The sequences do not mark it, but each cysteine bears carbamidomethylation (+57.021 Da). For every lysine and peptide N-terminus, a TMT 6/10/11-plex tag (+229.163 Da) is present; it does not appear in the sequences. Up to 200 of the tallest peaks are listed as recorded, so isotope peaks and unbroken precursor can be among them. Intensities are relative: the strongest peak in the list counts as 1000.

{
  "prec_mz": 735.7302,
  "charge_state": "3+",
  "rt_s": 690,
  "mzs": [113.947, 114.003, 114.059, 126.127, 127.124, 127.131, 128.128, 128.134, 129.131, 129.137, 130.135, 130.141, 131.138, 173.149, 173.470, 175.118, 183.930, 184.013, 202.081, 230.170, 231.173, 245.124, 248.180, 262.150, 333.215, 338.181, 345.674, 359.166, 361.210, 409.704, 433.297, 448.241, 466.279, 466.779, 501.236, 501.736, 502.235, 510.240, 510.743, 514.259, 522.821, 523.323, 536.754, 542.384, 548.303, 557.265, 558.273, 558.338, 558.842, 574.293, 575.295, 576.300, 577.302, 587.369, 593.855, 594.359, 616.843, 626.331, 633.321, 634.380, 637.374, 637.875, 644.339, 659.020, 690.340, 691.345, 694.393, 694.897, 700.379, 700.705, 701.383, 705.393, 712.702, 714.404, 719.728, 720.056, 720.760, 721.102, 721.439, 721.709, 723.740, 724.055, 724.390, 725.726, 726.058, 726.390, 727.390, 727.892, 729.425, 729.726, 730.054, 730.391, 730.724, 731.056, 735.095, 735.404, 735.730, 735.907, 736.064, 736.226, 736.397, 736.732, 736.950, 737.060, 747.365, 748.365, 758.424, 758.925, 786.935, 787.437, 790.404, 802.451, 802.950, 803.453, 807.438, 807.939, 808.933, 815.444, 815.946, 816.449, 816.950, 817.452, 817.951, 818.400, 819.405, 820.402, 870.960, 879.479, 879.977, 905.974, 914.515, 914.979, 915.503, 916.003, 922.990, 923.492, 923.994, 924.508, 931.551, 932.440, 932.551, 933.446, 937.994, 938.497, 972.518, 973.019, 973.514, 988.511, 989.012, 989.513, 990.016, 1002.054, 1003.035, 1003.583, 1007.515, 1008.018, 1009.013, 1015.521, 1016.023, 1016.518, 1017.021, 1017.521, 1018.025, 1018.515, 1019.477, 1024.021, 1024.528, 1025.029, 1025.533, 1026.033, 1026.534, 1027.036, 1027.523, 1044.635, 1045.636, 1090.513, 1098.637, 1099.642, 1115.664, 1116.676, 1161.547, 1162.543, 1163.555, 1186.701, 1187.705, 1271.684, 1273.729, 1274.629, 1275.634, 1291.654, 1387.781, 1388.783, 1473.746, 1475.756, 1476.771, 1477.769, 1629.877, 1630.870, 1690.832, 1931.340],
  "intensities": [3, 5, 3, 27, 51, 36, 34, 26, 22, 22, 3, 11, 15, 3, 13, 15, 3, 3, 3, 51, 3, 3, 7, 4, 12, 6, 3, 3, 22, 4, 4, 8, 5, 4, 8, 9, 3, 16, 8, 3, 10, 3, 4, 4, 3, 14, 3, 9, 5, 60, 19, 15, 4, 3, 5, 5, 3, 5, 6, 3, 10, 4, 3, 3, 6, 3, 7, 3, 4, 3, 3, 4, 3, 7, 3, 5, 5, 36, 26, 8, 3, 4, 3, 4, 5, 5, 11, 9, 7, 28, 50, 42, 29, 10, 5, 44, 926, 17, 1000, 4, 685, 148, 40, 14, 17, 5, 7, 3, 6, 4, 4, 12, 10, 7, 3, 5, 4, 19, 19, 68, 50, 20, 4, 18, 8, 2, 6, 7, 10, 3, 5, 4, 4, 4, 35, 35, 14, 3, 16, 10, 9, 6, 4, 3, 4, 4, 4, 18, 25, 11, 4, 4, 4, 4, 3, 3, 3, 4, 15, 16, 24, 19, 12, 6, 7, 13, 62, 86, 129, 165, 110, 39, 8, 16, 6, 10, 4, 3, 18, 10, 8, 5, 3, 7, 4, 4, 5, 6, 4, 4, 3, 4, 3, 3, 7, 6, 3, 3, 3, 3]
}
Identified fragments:
* 175.118 = y1+
* 262.150 = y2+
* 574.293 = y5+
* 931.551 = y6+
* 466.279 = y6++
* 1044.635 = y7+
* 522.821 = y7++
* 1115.664 = y8+
* 558.338 = y8++
* 1186.701 = y9+
* 593.855 = y9++
* 1273.729 = y10+
* 637.374 = y10++
* 1387.781 = y11+
* 694.393 = y11++
* 758.424 = y13++
* 786.935 = y14++
* 1629.877 = y15+
* 815.444 = y15++
* 879.479 = y16++
* 922.990 = y17++
* 361.210 = b1+
* 448.241 = b2+
* 633.321 = b4+
* 690.340 = b5+
* 747.365 = b6+
* 818.400 = b7+
* 932.440 = b8+
* 1019.477 = b9+
* 1090.513 = b10+
* 1161.547 = b11+
* 1274.629 = b12+
* 816.449 = b13++
* 915.503 = b15++
* 972.518 = b16++
* 245.124 = y2-NH3+
* 359.166 = y3-NH3+
* 557.265 = y5-NH3+
* 914.515 = y6-NH3+
* 1098.637 = y8-NH3+
* 870.960 = y16-NH3++
* 807.438 = b13-H2O++
* 807.939 = b13-NH3++
* 1007.515 = b17-NH3++
* 333.215 = a1+
* 548.303 = a3+
* 790.404 = a7+
* 729.726 = p-H2O+++
* 730.054 = p-NH3+++
* 735.730 = p+++
* 202.081 = int NS
* 542.384 = int ALK
* 230.170 = cleaved tag
* 126.127 = tag reporter
* 127.124 = tag reporter
* 127.131 = tag reporter
* 128.128 = tag reporter
* 128.134 = tag reporter
* 129.131 = tag reporter
* 129.137 = tag reporter
* 130.135 = tag reporter
* 130.141 = tag reporter
* 131.138 = tag reporter
* 231.173 = cleaved tag M+1
* 466.779 = y6++ M+1
* 523.323 = y7++ M+1
* 558.273 = y5-NH3+ M+1
* 558.842 = y8++ M+1
* 575.295 = y5+ M+1
* 576.300 = y5+ M+2
* 577.302 = y5+ M+3
* 594.359 = y9++ M+1
* 637.875 = y10++ M+1
* 691.345 = b5+ M+1
* 694.897 = y11++ M+1
* 730.391 = p-NH3+++ M+1
* 730.724 = p-NH3+++ M+2
* 731.056 = p-NH3+++ M+3
* 736.064 = p+++ M+1
* 736.397 = p+++ M+2
* 736.732 = p+++ M+3
* 748.365 = b6+ M+1
* 758.925 = y13++ M+1
* 787.437 = y14++ M+1
* 815.946 = y15++ M+1
* 816.950 = b13++ M+1
* 817.452 = b13++ M+2
* 817.951 = b13++ M+3
* 819.405 = b7+ M+1
* 820.402 = b7+ M+2
* 879.977 = y16++ M+1
* 916.003 = b15++ M+1
* 923.492 = y17++ M+1
* 923.994 = y17++ M+2
* 932.551 = y6+ M+1
* 933.446 = b8+ M+1
* 973.019 = b16++ M+1
* 973.514 = b16++ M+2
* 1008.018 = b17-NH3++ M+1
* 1045.636 = y7+ M+1
* 1099.642 = y8-NH3+ M+1
* 1116.676 = y8+ M+1
* 1162.543 = b11+ M+1
* 1163.555 = b11+ M+2
* 1187.705 = y9+ M+1
* 1275.634 = b12+ M+1
* 1388.783 = y11+ M+1
* 1630.870 = y15+ M+1
Peptide call: MSQGGGANSAALKPTNSR
P(correct): 99%
Other possibilities: none
Modifications: only the fixed ones | Elemental formula: C85[13C]8H159N27[15N]2O30S | Monoisotopic mass: 2204.1737 Da | Error: -2.3 ppm | Intensity explained: 76% | Bond coverage: 16 of 17 | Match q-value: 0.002 | Cleavage: one end was not made by the enzyme | Stretches of unproven order: P14-T15

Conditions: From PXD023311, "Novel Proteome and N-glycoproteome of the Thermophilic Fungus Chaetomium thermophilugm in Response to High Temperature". The sample comes from Thermochaetoides thermophila. The sample: strain: CGMCC 3.17990; material: mycelium; medium: CCM medium; time: 3 days growth; temperature: 30, 50 and 55 °C mixed in one TMT set; fraction: 10. The protein sample was treated with trypsin for digestion. Instrument and fragmentation method: Q Exactive Plus, HCD.